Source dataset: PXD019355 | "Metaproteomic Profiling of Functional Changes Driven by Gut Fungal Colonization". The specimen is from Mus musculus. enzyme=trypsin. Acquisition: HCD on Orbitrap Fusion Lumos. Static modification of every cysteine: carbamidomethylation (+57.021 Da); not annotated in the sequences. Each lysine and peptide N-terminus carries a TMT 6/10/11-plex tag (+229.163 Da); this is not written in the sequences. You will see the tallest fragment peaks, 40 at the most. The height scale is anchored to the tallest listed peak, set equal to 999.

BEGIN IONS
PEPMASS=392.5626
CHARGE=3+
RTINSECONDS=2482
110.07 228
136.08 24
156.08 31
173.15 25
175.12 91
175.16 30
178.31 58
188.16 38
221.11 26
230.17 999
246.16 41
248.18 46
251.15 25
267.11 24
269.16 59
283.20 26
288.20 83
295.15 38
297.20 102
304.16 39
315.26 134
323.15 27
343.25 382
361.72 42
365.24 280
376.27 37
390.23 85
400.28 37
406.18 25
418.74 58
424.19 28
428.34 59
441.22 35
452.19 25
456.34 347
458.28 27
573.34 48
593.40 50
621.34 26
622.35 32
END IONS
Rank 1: LIHEGGAHI
Confidence in the match: firm
Molecular formula: C50[13C]4H87N14[15N]O14
Theoretical neutral mass: 1174.6661 Da
Precursor error: -0.1 ppm
Explained intensity: 69%
Bonds covered: 7 of 8
Protein: NADPH--cytochrome P450 reductase (Por, P37040)
Position in protein: 619-627
Observed mass: 1174.666 Da
Peptide ends: one end was not made by the enzyme
Interpreted peaks: y2 +HI 269.16; b1 +L 343.25; b2 +I 456.34; b3 +H 593.40; b3(2+) 297.20; b4(2+) +E 361.72; b5(2+) +G 390.23; b6(2+) +G 418.74; y2-18 251.15; a1 315.26; a2 428.34; int(HE) 267.11; int(GGAH) 323.15; H immonium 110.07; intact tag 230.17